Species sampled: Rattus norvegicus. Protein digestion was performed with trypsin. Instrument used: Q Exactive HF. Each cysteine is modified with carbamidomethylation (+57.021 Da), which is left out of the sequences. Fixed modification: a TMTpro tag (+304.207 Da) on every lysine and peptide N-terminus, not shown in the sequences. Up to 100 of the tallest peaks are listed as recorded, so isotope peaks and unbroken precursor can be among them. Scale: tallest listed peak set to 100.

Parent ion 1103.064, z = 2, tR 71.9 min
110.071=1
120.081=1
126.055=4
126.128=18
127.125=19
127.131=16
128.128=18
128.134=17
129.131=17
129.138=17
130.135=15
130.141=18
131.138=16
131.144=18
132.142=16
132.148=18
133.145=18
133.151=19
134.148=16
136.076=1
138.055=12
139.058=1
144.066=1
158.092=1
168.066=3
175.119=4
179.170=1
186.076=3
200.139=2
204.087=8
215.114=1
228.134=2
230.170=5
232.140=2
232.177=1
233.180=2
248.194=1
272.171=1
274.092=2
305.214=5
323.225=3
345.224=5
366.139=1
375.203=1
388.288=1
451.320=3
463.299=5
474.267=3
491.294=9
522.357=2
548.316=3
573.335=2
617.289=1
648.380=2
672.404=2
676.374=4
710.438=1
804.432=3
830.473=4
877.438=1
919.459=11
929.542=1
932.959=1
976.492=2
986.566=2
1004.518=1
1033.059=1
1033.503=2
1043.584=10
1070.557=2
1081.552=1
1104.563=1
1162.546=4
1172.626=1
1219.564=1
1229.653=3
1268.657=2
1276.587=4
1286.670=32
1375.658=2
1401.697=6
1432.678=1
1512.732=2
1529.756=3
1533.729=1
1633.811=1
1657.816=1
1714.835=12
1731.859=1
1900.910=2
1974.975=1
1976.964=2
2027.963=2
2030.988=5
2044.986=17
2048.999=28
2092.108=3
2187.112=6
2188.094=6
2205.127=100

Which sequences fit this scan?
WGQQDGGEGGVGTVVELGR
Confidence in the match: almost certain
Not ruled out: n/a

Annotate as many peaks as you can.
126.128  reporter ion
127.125  reporter ion
127.131  reporter ion
128.128  reporter ion
128.134  reporter ion
129.131  reporter ion
129.138  reporter ion
130.135  reporter ion
130.141  reporter ion
131.138  reporter ion
131.144  reporter ion
132.142  reporter ion
132.148  reporter ion
133.145  reporter ion
133.151  reporter ion
134.148  reporter ion
158.092  y1-NH3
175.119  y1
215.114  y2-NH3
232.140  y2
305.214  tag ion
345.224  y3
463.299  a1
474.267  y4
491.294  b1
548.316  b2
573.335  y5
648.380  a3
672.404  y6
676.374  b3
804.432  b4
830.473  y8
919.459  b5
929.542  y9
986.566  y10
1033.503  b7
1043.584  y11
1162.546  b8
1172.626  y12
1219.564  b9
1229.653  y13
1268.657  y14-H2O
1276.587  b10
1286.670  y14
1375.658  b11
1401.697  y15
1432.678  b12
1512.732  y16-NH3
1529.756  y16
1533.729  b13
1657.816  y17
1714.835  y18
1731.859  b15
2205.127  parent